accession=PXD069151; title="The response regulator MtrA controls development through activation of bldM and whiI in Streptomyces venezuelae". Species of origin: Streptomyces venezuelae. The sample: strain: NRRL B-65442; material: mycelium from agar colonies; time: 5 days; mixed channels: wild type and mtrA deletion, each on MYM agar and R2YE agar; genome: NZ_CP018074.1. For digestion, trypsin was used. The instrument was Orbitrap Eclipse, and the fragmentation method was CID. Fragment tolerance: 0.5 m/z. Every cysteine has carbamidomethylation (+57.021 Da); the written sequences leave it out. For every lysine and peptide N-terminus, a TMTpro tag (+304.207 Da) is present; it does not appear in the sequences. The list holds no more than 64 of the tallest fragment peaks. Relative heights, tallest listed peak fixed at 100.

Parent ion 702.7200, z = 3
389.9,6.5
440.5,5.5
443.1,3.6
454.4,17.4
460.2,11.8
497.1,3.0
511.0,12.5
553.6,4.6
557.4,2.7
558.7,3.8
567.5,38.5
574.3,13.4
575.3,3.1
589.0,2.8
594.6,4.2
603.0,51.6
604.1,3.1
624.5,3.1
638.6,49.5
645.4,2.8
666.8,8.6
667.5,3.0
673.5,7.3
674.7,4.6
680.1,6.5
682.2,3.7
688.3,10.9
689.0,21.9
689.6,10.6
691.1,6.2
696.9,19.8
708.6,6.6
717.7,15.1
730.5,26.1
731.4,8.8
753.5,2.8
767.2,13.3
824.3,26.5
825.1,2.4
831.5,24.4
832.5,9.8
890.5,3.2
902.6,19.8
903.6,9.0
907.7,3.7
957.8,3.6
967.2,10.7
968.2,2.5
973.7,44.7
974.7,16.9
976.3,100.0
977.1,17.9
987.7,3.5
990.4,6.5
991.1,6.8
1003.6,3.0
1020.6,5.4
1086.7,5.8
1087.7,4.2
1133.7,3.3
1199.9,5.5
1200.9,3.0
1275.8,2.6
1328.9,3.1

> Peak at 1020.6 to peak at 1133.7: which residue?
For a gap of 113.1, the match is leucine or isoleucine (L/I), with residue mass 113.1.

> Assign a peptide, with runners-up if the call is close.
TRSEEILAATGVNPSTR
How sure: high, 99%
Other possibilities: none close

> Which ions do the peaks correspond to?
- b(4)^2, 389.9
- b(5)^2, 454.4
- y(4), 460.2
- b(6)^2, 511.0
- y(5)-NH3, 557.4
- b(7)^2, 567.5
- y(5), 574.3
- y(5) isotope, 575.3
- b(8)^2, 603.0
- b(9)^2, 638.6
- y(6), 673.5
- b(10)^2, 689.0
- parent-H2O^3, 696.9
- b(11)^2, 717.7
- y(7), 730.5
- y(7) isotope, 731.4
- b(12)^2, 767.2
- b(13)^2, 824.3
- y(8), 831.5
- y(8) isotope, 832.5
- b(5)-NH3, 890.5
- y(9), 902.6
- y(9) isotope, 903.6
- y(10), 973.7
- y(10) isotope, 974.7
- b(6)-NH3, 1003.6
- b(6), 1020.6
- y(11), 1086.7
- y(11) isotope, 1087.7
- b(7), 1133.7
- y(12), 1199.9
- y(12) isotope, 1200.9
- b(9), 1275.8
- y(13), 1328.9

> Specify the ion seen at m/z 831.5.
m/z 831.5 = y(8); the last 8 residues (TGVNPSTR), charge 1+.

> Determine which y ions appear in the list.
y4, y5, y6, y7, y8, y9, y10, y11, y12 and y13.